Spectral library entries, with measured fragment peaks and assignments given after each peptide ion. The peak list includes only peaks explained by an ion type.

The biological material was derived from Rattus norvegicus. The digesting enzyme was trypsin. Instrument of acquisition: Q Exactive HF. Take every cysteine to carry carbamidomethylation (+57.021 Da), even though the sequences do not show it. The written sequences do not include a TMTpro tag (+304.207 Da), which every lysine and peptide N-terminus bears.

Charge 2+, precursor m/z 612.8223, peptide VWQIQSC
BEGIN PEAKS
"159.092","105" [imm. W]
"179.048","563" [y1]
"198.087","56" [internal QS-H2O]
"216.098","43" [internal QS]
"242.150","47" [internal QI]
"248.070","60" [y2-H2O]
"266.081","372" [y2]
"305.214","96" [whole tag]
"315.145","47" [internal WQ]
"376.129","106" [y3-H2O]
"376.288","134" [a1]
"377.113","34" [y3-NH3]
"404.283","629" [b1]
"562.367","49" [a2]
"590.362","506" [b2]
"690.426","151" [a3]
"718.421","999" [b3]
"803.509","70" [a4]
"831.505","204" [b4]
"959.563","65" [b5]
END PEAKS
Certainty: 99%